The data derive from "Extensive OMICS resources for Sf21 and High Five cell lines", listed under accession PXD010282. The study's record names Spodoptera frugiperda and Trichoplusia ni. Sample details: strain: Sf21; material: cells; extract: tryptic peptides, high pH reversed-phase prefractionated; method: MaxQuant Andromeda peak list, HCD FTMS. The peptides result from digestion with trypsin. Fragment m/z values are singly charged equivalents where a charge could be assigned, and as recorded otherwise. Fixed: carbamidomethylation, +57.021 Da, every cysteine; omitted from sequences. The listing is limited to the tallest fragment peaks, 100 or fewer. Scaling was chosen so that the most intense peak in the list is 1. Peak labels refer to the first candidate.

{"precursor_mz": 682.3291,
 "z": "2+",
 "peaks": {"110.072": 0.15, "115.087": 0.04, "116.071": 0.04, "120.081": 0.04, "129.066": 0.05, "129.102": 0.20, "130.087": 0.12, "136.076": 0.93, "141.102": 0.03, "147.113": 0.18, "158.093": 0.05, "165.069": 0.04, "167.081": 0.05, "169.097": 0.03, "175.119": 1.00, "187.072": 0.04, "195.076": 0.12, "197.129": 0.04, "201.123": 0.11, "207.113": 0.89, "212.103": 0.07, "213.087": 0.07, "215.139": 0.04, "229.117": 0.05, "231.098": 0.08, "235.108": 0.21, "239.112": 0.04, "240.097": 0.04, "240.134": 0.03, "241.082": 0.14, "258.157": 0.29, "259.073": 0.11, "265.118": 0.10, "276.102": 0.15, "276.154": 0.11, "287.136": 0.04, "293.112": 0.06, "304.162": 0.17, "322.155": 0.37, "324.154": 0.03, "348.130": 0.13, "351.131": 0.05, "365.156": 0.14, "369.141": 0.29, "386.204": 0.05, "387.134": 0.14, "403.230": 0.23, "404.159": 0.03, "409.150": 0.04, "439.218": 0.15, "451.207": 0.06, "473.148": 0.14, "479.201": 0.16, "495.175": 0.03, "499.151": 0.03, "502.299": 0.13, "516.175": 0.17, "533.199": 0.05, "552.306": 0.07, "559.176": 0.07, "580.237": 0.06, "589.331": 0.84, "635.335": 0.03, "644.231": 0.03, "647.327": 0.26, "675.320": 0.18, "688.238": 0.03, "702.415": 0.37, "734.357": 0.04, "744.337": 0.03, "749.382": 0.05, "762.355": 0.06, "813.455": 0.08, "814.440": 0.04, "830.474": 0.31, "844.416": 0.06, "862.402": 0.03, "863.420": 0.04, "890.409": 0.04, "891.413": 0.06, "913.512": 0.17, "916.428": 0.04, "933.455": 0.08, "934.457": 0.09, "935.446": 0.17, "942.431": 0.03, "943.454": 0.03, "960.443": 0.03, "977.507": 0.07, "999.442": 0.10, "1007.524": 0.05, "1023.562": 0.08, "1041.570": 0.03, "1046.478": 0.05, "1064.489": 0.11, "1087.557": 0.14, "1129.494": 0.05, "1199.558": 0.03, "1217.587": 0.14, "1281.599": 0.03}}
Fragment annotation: y_1-NH3 = 158.09 | y_1 = 175.12 | a_2 = 231.10 | b_2-H2O = 241.08 | y_2-NH3 = 287.14 | y_2 = 304.16 | b_3-H2O = 369.14 | y_3-NH3 = 386.20 | y_3 = 403.23 | int QM(+15.99)Q = 404.16 | y_4 = 502.30 | b_4-H2O = 516.18 | int EQM(+15.99)Q = 533.20 | y_5 = 589.33 | b_5-H2O = 644.23 | y_6 = 702.42 | y_7 = 830.47 | y_8-CH4SO = 913.51 | y_8 = 977.51 | y_9-CH4SO = 1041.57 | y_9-H2O = 1087.56 | y_10-NH3 = 1217.59
Proposed peptide: EEQM(+15.99)QISVVER
Conf.: secure, 99%
PTMs: oxidation on M4
Formula: C55H94N16O22S
Calculated mass: 1362.6449 Da
Share of listed intensity explained: 36%
Neutral mass: 1362.644 Da
Residues whose order the peaks leave open: E1-Q3